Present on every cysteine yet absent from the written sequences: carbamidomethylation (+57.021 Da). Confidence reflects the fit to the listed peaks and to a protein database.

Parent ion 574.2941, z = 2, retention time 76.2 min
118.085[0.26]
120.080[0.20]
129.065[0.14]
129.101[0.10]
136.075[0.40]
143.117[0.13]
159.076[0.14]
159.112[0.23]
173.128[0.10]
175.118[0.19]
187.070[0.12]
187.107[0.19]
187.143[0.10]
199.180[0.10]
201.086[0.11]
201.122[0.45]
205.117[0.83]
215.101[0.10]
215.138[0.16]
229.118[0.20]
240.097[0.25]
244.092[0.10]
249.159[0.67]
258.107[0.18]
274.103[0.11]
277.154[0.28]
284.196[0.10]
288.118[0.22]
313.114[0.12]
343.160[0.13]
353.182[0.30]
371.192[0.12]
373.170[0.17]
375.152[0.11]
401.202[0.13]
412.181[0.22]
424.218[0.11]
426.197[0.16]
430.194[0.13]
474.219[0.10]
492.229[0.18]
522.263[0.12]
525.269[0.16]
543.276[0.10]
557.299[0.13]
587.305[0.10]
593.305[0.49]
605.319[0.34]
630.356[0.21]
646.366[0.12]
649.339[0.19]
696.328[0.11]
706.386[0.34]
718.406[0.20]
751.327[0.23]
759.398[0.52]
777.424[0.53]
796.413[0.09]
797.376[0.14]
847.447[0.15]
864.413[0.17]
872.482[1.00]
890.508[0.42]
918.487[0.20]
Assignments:
  118.085 y1
  205.117 y2
  492.229 y5
  605.319 y6
  718.406 y7
  215.101 b2
  343.160 b3
  430.194 b4
  543.276 b5
  373.170 y4-18
  474.219 y5-18
  587.305 y6-18
  412.181 b4-18
  525.269 b5-18
  796.413 b8-18
  187.107 a2
  274.103 int(GES)
  288.118 int(TGE)
  375.152 int(TGES)
  401.202 int(LTGE)
Match: VDQSILTGESV, probability 99%
Mods: none | Formula: C48H82N12O20 | Matched intensity: 27% | Cleavage: one end was not made by the enzyme | Order taken from the database: V1-D2, T7-E9

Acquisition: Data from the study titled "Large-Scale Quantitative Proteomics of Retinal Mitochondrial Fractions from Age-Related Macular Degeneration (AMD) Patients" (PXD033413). The sample analysed here came from Homo sapiens. Sample conditions: material: retinal pigment epithelium, organelle-enriched fraction; clinical group: early AMD (Minnesota Grading System stage 2). Protein cleavage by trypsin. The instrument in this experiment was Orbitrap Fusion Lumos.